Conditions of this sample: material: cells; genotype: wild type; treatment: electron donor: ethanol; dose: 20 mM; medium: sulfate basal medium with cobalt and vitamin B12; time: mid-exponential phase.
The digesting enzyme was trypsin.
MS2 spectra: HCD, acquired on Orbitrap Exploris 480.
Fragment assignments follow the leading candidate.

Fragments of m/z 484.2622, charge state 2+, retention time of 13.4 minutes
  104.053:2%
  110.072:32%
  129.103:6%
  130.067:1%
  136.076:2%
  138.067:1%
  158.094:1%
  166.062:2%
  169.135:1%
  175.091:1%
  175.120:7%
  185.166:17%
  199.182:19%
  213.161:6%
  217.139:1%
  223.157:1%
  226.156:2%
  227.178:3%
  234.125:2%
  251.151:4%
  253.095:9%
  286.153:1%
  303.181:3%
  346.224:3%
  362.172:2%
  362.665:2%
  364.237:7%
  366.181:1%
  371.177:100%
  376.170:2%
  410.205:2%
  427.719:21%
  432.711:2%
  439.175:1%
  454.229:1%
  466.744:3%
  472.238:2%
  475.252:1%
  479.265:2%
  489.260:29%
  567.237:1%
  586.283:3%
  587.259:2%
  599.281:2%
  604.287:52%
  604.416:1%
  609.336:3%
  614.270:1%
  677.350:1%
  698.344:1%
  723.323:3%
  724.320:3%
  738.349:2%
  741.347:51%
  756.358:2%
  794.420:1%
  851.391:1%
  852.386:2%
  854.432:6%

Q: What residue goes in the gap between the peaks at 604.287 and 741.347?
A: The gap equals 137.060 and corresponds to histidine (H), which has a residue mass of 137.059.

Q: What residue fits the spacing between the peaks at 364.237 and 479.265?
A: Gap 115.028: aspartate (D), residue mass 115.027.

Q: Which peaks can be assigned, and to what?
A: y1 +R 175.120 | y2 +Q 303.181 | y3 +W 489.260 | y4 +D 604.287 | y5 +H 741.347 | y5^2 371.177 | y6 +L 854.432 | y6^2 427.719 | b2 +LL 227.178 | b3 +H 364.237 | b4 +D 479.265 | y1-NH3 158.094 | y2-NH3 286.153 | y3-NH3 472.238 | y4-NH3 587.259 | y5-NH3 724.320 | y5-H2O^2 362.172 | y5-NH3^2 362.665 | b3-H2O 346.224 | a2 199.182 | p-H2O^2 475.252 | int(LH-CO) 223.157 | int(LH) 251.151 | int(HD) 253.095 | int(LHD) 366.181 | int(HDW) 439.175 | int(HDWQ) 567.237 | H immonium 110.072

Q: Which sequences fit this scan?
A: LLHDWQR
Conf.: high

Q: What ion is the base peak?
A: Assignment for m/z 371.177: y5^2, i.e. the last 5 residues (HDWQR), charge 2+.

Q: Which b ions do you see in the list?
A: b2, b3 and b4.